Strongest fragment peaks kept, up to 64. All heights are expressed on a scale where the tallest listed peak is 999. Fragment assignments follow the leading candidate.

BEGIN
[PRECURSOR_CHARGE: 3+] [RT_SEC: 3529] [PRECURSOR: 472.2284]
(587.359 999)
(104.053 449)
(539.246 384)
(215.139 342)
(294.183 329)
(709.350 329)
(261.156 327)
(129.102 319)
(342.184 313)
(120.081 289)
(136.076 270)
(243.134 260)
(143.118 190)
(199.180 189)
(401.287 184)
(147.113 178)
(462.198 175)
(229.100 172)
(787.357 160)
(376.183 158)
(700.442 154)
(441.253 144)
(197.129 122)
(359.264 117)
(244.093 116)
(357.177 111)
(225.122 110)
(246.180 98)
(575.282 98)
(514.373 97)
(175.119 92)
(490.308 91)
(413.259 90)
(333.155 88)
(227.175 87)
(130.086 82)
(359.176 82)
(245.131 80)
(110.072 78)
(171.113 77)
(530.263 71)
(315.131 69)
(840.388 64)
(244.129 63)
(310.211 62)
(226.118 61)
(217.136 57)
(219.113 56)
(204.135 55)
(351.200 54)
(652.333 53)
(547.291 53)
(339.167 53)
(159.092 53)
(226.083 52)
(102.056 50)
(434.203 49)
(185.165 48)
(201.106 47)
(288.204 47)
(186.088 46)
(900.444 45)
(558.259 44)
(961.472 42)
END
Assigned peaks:
m/z 147.113: y_1
m/z 261.156: y_2
m/z 376.183: y_3
m/z 539.246: y_4
m/z 652.333: y_5
m/z 709.350: y_6
m/z 840.388: y_7
m/z 219.113: b_2
m/z 333.155: b_3
m/z 462.198: b_4
m/z 575.282: b_5
m/z 129.102: y_1-H2O
m/z 130.086: y_1-NH3
m/z 244.129: y_2-NH3
m/z 558.259: b_5-NH3
m/z 434.203: a_4
m/z 547.291: a_5
m/z 315.131: int(ANE)
m/z 339.167: int(NEL-H2O)
m/z 357.177: int(NEL)
m/z 102.056: immonium E
m/z 104.053: immonium M
m/z 120.081: immonium F
m/z 136.076: immonium Y
Interpretation: FANELMGLYDNK
Probability: 99%
Modifications: none | Chemical formula: C63H95N15O20S | Calculated monoisotopic mass: 1413.6599 Da | Mass error: +2.5 ppm | Backbone bonds with an ion: 10 of 11 | Precursor neutral mass: 1413.663 Da | Residues the ladder does not order: F1-A2
Probably co-isolated: ELIPMLVK (2+), giving b_2 243.134, y_2 246.180, y_3 359.264, y_4 490.308, y_5 587.359, y_6 700.442

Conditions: Biological source: Maribacter sp. MAR_2009_72. Conditions of this sample: strain: MAR_2009_72 (DSM 29384); material: cells; medium: HaHa_100V with 0.3 g/L casamino acids; treatment: galactose; dose: 2 g/L; time: harvest at OD600 0.25. Enzymatic digestion was performed using trypsin. Acquisition: HCD on Q Exactive HF.